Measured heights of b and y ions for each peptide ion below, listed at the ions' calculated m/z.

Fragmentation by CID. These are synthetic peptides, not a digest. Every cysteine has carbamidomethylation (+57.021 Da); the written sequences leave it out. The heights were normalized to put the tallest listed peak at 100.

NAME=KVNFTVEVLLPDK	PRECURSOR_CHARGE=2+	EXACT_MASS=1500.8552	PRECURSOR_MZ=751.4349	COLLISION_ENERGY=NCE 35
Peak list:
1143.68 (100%) <b10+>
359.19 (78%) <y3+>
1274.70 (35%) <y11+>
1030.59 (33%) <b9+>
1013.59 (31%) <y9+>
472.28 (28%) <y4+>
1373.77 (25%) <y12+>
912.54 (16%) <y8+>
813.47 (15%) <y7+>
917.51 (14%) <b8+>
684.43 (14%) <y6+>
1160.66 (12%) <y10+>
585.36 (11%) <y5+>
818.44 (10%) <b7+>
689.40 (10%) <b6+>
1355.76 (8%) <b12+>
262.14 (7%) <y2+>
489.28 (5%) <b4+>
590.33 (4%) <b5+>
572.34 (4%) <b10++>
342.21 (4%) <b3+>
637.85 (2%) <y11++>
228.17 (2%) <b2+>
687.39 (2%) <y12++>
1240.73 (1%) <b11+>
345.20 (1%) <b6++>
459.26 (1%) <b8++>
507.30 (1%) <y9++>
407.24 (1%) <y7++>
580.83 (1%) <y10++>

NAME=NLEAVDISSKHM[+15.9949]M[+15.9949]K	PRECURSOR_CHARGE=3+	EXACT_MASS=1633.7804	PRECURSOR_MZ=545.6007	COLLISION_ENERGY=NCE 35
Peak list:
704.33 (100%) <y12++>
639.81 (28%) <y11++>
228.13 (7%) <b2+>
604.29 (6%) <y10++>
527.28 (5%) <b5+>
760.88 (4%) <y13++>
497.25 (4%) <y8++>
357.18 (4%) <b3+>
554.76 (2%) <y9++>
428.21 (1%) <b4+>
706.34 (1%) <y5+>
744.84 (1%) <b13++>
529.28 (1%) <b10++>
578.24 (1%) <y4+>
441.18 (1%) <y3+>
642.31 (1%) <b6+>
671.33 (1%) <b12++>
440.70 (1%) <y7++>
597.81 (1%) <b11++>
755.39 (1%) <b7+>
397.19 (1%) <y6++>
842.43 (1%) <b8+>
880.40 (1%) <y7+>
289.62 (1%) <y4++>
793.37 (1%) <y6+>
993.49 (1%) <y8+>
221.10 (1%) <y3++>
1057.55 (1%) <b10+>

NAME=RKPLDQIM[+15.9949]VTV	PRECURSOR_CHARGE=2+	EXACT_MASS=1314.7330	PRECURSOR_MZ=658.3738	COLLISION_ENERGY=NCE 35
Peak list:
599.83 (100%) <b10++>
549.31 (89%) <b9++>
610.37 (38%) <b5+>
499.78 (27%) <b8++>
851.51 (24%) <b7+>
998.55 (14%) <b8+>
495.34 (13%) <b4+>
1097.61 (12%) <b9+>
1031.54 (11%) <y9+>
706.38 (10%) <y6+>
738.43 (9%) <b6+>
578.32 (6%) <y5+>
219.13 (6%) <y2+>
285.20 (6%) <b2+>
465.24 (6%) <y4+>
318.20 (3%) <y3+>
821.41 (3%) <y7+>
934.49 (2%) <y8+>
426.26 (2%) <b7++>
305.69 (1%) <b5++>
580.32 (1%) <y10++>
382.26 (1%) <b3+>
1198.66 (1%) <b10+>
1159.64 (1%) <y10+>

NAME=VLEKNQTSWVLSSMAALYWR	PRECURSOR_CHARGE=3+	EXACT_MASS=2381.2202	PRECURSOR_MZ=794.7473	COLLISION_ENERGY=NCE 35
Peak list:
524.26 (100%) <y3+>
708.38 (69%) <y5+>
637.35 (66%) <y4+>
779.42 (55%) <y6+>
873.45 (46%) <b16++>
361.20 (41%) <y2+>
1086.56 (40%) <b9+>
543.78 (36%) <b9++>
1085.54 (33%) <y18++>
837.93 (31%) <b15++>
649.86 (25%) <b11++>
1084.52 (24%) <y9+>
910.46 (20%) <y7+>
599.31 (18%) <y10++>
997.49 (15%) <y8+>
736.89 (15%) <b13++>
593.32 (14%) <b10++>
584.34 (12%) <b5+>
1197.61 (12%) <y10+>
693.37 (9%) <b12++>
542.77 (7%) <y9++>
1296.68 (7%) <y11+>
1185.63 (6%) <b10+>
900.48 (6%) <b8+>
712.40 (6%) <b6+>
899.95 (6%) <y15++>
342.20 (5%) <b3+>
813.45 (5%) <b7+>
470.30 (3%) <b4+>
390.21 (3%) <y6++>
1298.71 (2%) <b11+>
499.25 (2%) <y8++>
835.92 (2%) <y14++>
802.41 (2%) <b14++>
407.23 (2%) <b7++>
319.18 (2%) <y4++>
1142.08 (2%) <y19++>
450.74 (1%) <b8++>
356.70 (1%) <b6++>
1569.79 (1%) <y13+>
1674.85 (1%) <b15+>
1472.77 (1%) <b13+>
235.65 (1%) <b4++>
1385.74 (1%) <b12+>

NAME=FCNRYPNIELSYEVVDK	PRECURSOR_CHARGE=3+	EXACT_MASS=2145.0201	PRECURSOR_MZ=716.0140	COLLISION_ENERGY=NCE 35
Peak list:
839.41 (100%) <y7+>
952.41 (81%) <b7+>
952.50 (81%) <y8+>
597.77 (79%) <b9++>
597.82 (79%) <y10++>
654.31 (76%) <b10++>
589.32 (62%) <y5+>
533.25 (55%) <b8++>
919.97 (53%) <y15++>
752.38 (42%) <y6+>
1081.54 (34%) <y9+>
1000.46 (22%) <b16++>
741.31 (16%) <b5+>
476.71 (16%) <b7++>
476.75 (16%) <y8++>
460.28 (15%) <y4+>
942.95 (14%) <b15++>
361.21 (12%) <y3+>
843.88 (12%) <b13++>
893.42 (10%) <b14++>
578.25 (9%) <b4+>
1194.54 (9%) <b9+>
1194.63 (9%) <y10+>
262.14 (9%) <y2+>
1065.49 (8%) <b8+>
420.21 (8%) <y7++>
541.27 (5%) <y9++>
779.36 (5%) <b12++>
371.16 (5%) <b5++>
308.11 (3%) <b2+>
419.69 (3%) <b6++>
376.69 (3%) <y6++>
1308.67 (2%) <y11+>
999.98 (2%) <y16++>
295.16 (2%) <y5++>
1307.62 (1%) <b10+>
422.15 (1%) <b3+>
1394.65 (1%) <b11+>

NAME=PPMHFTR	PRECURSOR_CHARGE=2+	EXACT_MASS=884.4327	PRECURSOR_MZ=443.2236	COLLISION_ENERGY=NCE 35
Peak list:
394.70 (100%) <y6++>
788.39 (30%) <y6+>
560.29 (18%) <y4+>
691.33 (14%) <y5+>
423.24 (12%) <y3+>
280.65 (11%) <y4++>
346.17 (9%) <y5++>
175.12 (7%) <y1+>
711.33 (5%) <b6+>
326.15 (3%) <b3+>
276.17 (2%) <y2+>
463.21 (2%) <b4+>
610.28 (2%) <b5+>
195.11 (2%) <b2+>
356.17 (2%) <b6++>
305.64 (1%) <b5++>
232.11 (1%) <b4++>